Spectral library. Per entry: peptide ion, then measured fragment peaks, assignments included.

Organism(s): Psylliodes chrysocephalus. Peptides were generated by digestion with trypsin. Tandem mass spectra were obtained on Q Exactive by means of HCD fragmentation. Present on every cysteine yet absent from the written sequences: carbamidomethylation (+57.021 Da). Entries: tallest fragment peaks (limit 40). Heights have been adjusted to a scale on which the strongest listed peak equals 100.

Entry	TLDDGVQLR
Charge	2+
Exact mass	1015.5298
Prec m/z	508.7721
mass/charge,I,Annotation
72.08,8,immonium V
74.06,4,a1
84.08,4,
86.10,36,immonium L/I
88.04,9,immonium D
101.07,7,immonium Q
104.05,4,
105.07,8,
120.08,22,
129.10,10,
130.06,5,
136.08,8,
143.12,8,
147.11,5,
171.11,7,
175.09,6,
175.12,32,y1
187.14,100,a2
201.12,4,
215.14,21,b2
216.10,13,
217.10,8,
233.17,5,
234.12,61,
261.16,5,
262.12,21,
262.15,12,
288.20,8,y2
375.20,7,
416.26,6,y3
491.23,4,
554.26,7,
572.35,14,y5
641.29,40,
669.33,4,
687.38,10,y6
754.37,31,
800.37,6,
802.40,45,y7
911.42,4,
END
P(correct): 99%